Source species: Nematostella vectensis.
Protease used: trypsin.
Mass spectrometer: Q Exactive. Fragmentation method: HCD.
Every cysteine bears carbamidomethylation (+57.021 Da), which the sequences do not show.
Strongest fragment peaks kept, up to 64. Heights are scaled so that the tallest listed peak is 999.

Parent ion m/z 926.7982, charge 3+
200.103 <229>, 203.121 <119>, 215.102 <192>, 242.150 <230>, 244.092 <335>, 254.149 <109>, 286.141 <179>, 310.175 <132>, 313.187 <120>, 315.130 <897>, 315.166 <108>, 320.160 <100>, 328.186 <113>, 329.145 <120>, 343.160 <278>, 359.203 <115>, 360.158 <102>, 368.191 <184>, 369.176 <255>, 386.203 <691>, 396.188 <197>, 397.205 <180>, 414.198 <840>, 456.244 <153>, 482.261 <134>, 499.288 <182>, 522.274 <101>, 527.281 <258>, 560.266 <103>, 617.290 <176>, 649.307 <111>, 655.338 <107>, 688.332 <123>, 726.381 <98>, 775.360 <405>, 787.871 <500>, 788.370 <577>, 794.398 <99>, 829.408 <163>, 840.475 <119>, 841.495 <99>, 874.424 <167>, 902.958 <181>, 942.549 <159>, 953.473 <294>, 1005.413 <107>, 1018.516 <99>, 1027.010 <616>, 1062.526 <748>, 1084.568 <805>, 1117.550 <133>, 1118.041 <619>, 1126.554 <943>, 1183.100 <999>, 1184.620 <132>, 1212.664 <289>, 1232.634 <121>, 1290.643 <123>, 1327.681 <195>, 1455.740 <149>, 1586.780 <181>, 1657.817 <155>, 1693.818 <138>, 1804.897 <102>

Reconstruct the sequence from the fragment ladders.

A precursor at m/z 926.7982 with charge 3+ means a neutral mass of 2777.373 Da.

Stepping through the y ions from the C-terminus, beginning from water plus a proton (19.018):
y2 310.175: +291.157 = a gap, perhaps K + Y
y3 397.205: +87.030 = S
y4 560.266: +163.061 = Y
y5 617.290: +57.024 = G
y6 688.332: +71.042 = A
y7 775.360: +87.028 = S
y8 874.424: +99.064 = V
y10 1084.568: +210.144 = a gap, perhaps L/I + P
y11 1212.664: +128.096 = K
y12 1327.681: +115.017 = D
y13 1455.740: +128.059 = Q
y14 1586.780: +131.040 = M
y15 1657.817: +71.037 = A
y16 1804.897: +147.080 = F
Beyond the last y ion, up to the whole peptide (MH+): 973.48 = a stretch that the mass alone does not identify

b ions, from the N-terminus, starting at a proton (1.007):
b 200.103: +199.096 = a gap, perhaps A + Q
b 315.130: +115.027 = D
b 414.198: +99.068 = V
b 527.281: +113.083 = L/I
b 655.338: +128.057 = Q
b 726.381: +71.043 = A

Joining the ladders at b 726.381 and y 1804.897: 248.11 = a gap, perhaps F + T

Reading, N- to C-terminus: [199.096 Da]DVLQA[248.11 Da]FAMQDK[210.144 Da]VSAGYS[291.157 Da] (unresolved stretches are given as masses). Leu and Ile weigh the same, so both are written L.

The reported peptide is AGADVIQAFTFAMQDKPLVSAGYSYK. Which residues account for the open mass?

AGA weighs 199.096, for the gap of 199.096.
FT weighs 248.116, for the gap of 248.11.
PL weighs 210.137, for the gap of 210.144.
YK weighs 291.158, for the gap of 291.157.
Its calculated mass is 2777.373 Da, and the precursor gives 2777.373.

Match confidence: 99%
Labelled peaks: 200.103 [b3] | 215.102 [int(DV)] | 242.150 [int(IQ)] | 244.092 [int(QD)] | 286.141 [int(ADV)] | 310.175 [y2] | 313.187 [int(IQA)] | 315.130 [b4] | 315.166 [int(VSAG)] | 320.160 [int(AFT)] | 328.186 [int(DVI)] | 343.160 [int(GADV)] | 386.203 [a5] | 396.188 [b5-H2O] | 397.205 [y3] | 414.198 [b5] | 456.244 [int(DVIQ)] | 499.288 [a6] | 527.281 [b6] | 560.266 [y4] | 617.290 [y5] | 655.338 [b7] | 688.332 [y6] | 726.381 [b8] | 775.360 [y7] | 829.408 [y15++] | 874.424 [y8] | 902.958 [y16++] | 953.473 [y17++] | 1027.010 [y18++] | 1062.526 [y19++] | 1084.568 [y10] | 1117.550 [y20-H2O++] | 1118.041 [y20-NH3++] | 1126.554 [y20++] | 1183.100 [y21++] | 1212.664 [y11] | 1232.634 [y22++] | 1327.681 [y12] | 1455.740 [y13] | 1586.780 [y14] | 1657.817 [y15] | 1804.897 [y16]